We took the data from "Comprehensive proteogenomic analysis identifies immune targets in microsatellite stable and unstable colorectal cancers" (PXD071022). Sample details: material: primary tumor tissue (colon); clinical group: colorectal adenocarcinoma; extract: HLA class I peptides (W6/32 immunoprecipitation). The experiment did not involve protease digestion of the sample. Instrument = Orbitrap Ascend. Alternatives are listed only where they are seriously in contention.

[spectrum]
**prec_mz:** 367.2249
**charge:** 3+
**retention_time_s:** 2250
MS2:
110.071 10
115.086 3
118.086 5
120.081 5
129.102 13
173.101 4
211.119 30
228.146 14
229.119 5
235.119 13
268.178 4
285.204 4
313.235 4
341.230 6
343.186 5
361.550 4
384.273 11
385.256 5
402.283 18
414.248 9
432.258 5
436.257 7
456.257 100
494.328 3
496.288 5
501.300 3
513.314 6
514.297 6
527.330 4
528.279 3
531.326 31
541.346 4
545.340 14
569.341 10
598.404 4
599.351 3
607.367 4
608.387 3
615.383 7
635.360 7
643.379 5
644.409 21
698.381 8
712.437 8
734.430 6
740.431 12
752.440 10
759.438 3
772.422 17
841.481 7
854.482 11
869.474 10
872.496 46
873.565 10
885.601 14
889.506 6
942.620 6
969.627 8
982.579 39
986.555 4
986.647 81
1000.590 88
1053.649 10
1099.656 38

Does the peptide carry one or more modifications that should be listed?
No, none.

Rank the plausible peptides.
{"ARLDLERKV": "confident, 99%"}

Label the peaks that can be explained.
118.086 [y1+]; 211.119 [b2-NH3+]; 228.146 [b2+]; 313.235 [a3+]; 341.230 [b3+]; 361.550 [prec-NH3+++]; 384.273 [y3-H2O+]; 385.256 [y3-NH3+]; 402.283 [y3+]; 414.248 [internal ERK]; 456.257 [b4+]; 513.314 [y4-H2O+]; 514.297 [y4-NH3+]; 527.330 [internal LERK]; 531.326 [y4+]; 541.346 [a5+]; 569.341 [b5+]; 644.409 [y5+]; 698.381 [b6+]; 759.438 [y6+]; 854.482 [b7+]; 982.579 [b8+]; 1099.656 [prec+]
Likely co-fragmented peptide: LPHHRVIEV, 3+, precursor 367.22. Ions: 615.383 [y5+]; 740.431 [b6+]; 752.440 [y6+]; 889.506 [y7+]; 986.555 [y8+]